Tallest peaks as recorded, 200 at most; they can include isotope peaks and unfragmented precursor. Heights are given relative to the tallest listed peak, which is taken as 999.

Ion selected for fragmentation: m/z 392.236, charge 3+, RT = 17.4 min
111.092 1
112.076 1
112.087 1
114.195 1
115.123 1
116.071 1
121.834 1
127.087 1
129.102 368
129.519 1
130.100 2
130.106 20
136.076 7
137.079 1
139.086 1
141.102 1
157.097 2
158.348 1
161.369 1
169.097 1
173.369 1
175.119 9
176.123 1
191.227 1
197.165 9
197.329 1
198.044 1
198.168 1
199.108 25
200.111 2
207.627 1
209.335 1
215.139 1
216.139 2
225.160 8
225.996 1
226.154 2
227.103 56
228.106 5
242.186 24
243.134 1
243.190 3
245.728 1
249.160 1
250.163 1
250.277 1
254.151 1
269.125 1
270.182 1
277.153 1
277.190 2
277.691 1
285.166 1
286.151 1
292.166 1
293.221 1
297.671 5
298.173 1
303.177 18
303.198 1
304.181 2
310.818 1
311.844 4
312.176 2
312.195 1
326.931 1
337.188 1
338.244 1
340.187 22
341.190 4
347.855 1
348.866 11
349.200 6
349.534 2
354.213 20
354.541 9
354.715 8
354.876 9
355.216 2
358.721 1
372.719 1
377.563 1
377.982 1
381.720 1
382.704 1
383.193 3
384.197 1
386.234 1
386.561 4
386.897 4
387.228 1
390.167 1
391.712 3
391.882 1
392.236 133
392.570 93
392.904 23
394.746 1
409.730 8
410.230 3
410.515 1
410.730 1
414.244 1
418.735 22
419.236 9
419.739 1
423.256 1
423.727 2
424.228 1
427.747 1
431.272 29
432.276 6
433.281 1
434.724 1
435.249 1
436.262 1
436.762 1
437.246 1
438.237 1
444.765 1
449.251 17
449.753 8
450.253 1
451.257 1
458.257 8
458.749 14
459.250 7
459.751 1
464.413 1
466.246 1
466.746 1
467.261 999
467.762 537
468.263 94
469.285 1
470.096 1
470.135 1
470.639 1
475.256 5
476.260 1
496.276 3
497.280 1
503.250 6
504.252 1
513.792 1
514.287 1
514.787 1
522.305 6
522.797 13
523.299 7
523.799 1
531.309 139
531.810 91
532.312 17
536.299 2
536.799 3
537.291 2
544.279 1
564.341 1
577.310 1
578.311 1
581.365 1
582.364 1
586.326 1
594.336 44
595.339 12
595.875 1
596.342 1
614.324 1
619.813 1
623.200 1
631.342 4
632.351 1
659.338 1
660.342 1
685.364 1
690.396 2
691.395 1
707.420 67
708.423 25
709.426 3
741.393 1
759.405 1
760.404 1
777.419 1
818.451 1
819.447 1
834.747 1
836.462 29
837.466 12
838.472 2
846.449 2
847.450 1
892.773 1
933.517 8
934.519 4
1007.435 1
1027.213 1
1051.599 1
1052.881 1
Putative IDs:
1. IKPELYKQR (prob. 99%)
Elemental formula: C54H91N15O14 | Calculated mass: 1173.6870 Da | Intensity explained: 84% | Order not shown by the fragments: none
Explained peaks:
112.09,immonium R-NH3
136.08,immonium Y
137.08,immonium Y 13C
175.12,y1
176.12,y1 13C
199.11,int(PE-CO)
200.11,int(PE-CO) 13C
207.63,y3-NH3^2
215.14,int(EL-CO)
216.14,y3^2
225.16,b2-NH3
226.15,int(KP)
227.10,int(PE)
228.11,int(PE) 13C
242.19,b2
243.13,int(EL)
243.19,b2 13C
249.16,int(LY-CO)
277.15,int(LY)
285.17,y2-H2O
286.15,y2-NH3
292.17,int(YK)
297.67,y4^2
298.17,y4^2 13C
303.18,y2
304.18,y2 13C
311.84,y7^3
312.18,y7^3 13C
340.19,int(PEL)
341.19,int(PEL) 13C
354.21,y5^2
354.54,y8^3
354.72,y5^2 13C
354.88,y8^3 13C
355.22,y5^2 13C2
372.72,b6^2
386.23,parent-H2O^3
386.56,parent-NH3^3
386.90,parent-NH3^3 13C
387.23,parent-NH3^3 13C2
392.24,parent^3
392.57,parent^3 13C
392.90,parent^3 13C2
409.73,y6-H2O^2
410.23,y6-H2O^2 13C
410.73,y6-H2O^2 13C2
414.24,y3-NH3
418.74,y6^2
419.24,y6^2 13C
419.74,y6^2 13C2
431.27,y3
432.28,y3 13C
433.28,y3 13C2
458.26,y7-H2O^2
458.75,y7-NH3^2
459.25,y7-NH3^2 13C
459.75,y7-NH3^2 13C2
467.26,y7^2
467.76,y7^2 13C
468.26,y7^2 13C2
503.25,int(PELY)
504.25,int(PELY) 13C
522.31,y8-H2O^2
522.80,y8-NH3^2
523.30,y8-NH3^2 13C
523.80,y8-NH3^2 13C2
531.31,y8^2
531.81,y8^2 13C
532.31,y8^2 13C2
564.34,b5-NH3
577.31,y4-NH3
578.31,y4-NH3 13C
581.37,b5
582.36,b5 13C
594.34,y4
595.34,y4 13C
596.34,y4 13C2
631.34,int(PELYK)
690.40,y5-NH3
691.40,y5-NH3 13C
707.42,y5
708.42,y5 13C
709.43,y5 13C2
759.41,int(PELYKQ)
760.40,int(PELYKQ) 13C
818.45,y6-H2O
836.46,y6
837.47,y6 13C
838.47,y6 13C2
933.52,y7
934.52,y7 13C

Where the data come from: Conditions of this sample: run type: standard. Spectra were acquired by HCD fragmentation. No biological sample was used; the peptides were synthesised.